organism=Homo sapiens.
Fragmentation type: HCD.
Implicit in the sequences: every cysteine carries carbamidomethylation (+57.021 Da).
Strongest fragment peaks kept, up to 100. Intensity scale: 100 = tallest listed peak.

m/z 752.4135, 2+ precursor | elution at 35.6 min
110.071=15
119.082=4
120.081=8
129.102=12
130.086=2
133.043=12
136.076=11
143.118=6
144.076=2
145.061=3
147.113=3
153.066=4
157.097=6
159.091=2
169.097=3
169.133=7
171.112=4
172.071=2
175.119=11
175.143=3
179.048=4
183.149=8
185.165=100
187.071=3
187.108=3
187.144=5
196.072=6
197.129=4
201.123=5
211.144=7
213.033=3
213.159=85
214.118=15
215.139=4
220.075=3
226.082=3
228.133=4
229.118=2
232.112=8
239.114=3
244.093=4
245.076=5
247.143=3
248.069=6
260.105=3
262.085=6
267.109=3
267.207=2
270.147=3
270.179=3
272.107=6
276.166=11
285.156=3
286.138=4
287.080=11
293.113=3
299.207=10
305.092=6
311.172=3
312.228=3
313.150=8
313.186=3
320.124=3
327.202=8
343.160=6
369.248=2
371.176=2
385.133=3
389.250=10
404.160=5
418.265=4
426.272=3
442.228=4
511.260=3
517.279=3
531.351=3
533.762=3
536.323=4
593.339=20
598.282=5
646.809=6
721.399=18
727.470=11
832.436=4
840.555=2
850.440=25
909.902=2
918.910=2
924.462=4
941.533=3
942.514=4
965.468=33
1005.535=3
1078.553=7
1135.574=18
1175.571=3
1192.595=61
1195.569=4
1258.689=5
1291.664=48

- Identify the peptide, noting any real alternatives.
  1) VIVGGLDEQGFLTR (confidence 0.99)

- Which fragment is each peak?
  185.165  a2
213.159  b2
1192.595  y11
1291.664  y12
965.468  y8
850.440  y7
593.339  y5
721.399  y6
1135.574  y10
214.118  int. VGG
129.102  int. VG-CO
175.119  y1
276.166  y2
389.250  y3
120.081  immonium F
327.202  int. IVGG
1078.553  y9
157.097  int. VG
143.118  int. GL-CO
343.160  int. GGLD
201.123  int. LD-CO
187.144  int. LT-CO
245.076  int. DE
228.133  int. GGL
197.129  int. LT-H2O
171.112  int. GL
215.139  int. LT
536.323  y4
286.138  int. GLD
832.436  y7-H2O
312.228  b3
1175.571  y11-NH3
270.179  int. IVG
426.272  b5
229.118  int. LD
369.248  b4

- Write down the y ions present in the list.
  y1, y2, y3, y4, y5, y6, y7, y8, y9, y10, y11 and y12.

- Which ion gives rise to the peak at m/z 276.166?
  Ion: y2. m/z: 276.166. Corresponds to the last 2 residues (TR), charge 1+.

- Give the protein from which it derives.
  C-type lectin domain family 4 member G (CLEC4G, Q6UXB4), residues 201 to 214.